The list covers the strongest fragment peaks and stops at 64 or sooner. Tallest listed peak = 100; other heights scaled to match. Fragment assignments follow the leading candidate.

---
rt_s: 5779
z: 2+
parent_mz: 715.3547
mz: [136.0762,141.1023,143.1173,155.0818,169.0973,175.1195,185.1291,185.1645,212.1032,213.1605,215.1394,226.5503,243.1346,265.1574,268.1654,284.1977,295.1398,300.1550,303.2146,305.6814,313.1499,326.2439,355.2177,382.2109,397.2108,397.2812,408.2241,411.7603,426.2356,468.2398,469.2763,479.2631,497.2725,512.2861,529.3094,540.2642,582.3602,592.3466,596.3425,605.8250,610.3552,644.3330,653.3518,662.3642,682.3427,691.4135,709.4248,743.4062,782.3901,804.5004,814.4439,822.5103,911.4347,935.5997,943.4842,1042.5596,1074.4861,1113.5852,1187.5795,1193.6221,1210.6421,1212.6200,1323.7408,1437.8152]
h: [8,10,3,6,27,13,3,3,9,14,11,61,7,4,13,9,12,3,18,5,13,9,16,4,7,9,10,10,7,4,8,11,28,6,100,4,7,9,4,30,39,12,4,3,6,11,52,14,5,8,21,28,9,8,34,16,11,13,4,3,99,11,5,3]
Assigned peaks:
136.0762 → immonium Y
175.1195 → y1
215.1394 → a2
243.1346 → b2
540.2642 → y4
653.3518 → y5
782.3901 → y6
911.4347 → y7
1074.4861 → y8
1187.5795 → y9
Interpretation: ELLYEEIMSFR
Chance of being right: 0.90
Modified residues: none; Chemical formula: C65H100N14O20S; Calculated monoisotopic mass: 1428.6959 Da; Precursor mass error: -0.7 ppm; Matched intensity: 8%; Backbone bonds with an ion: 7 of 10; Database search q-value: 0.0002; Precursor neutral mass: 1428.695 Da; Order not shown by the fragments: E1-L2, M8-F10

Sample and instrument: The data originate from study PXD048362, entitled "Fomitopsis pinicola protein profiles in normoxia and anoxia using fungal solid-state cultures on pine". Organism: Fomitopsis pinicola. Proteolytic enzyme: trypsin. Which instrument? Orbitrap Exploris 480.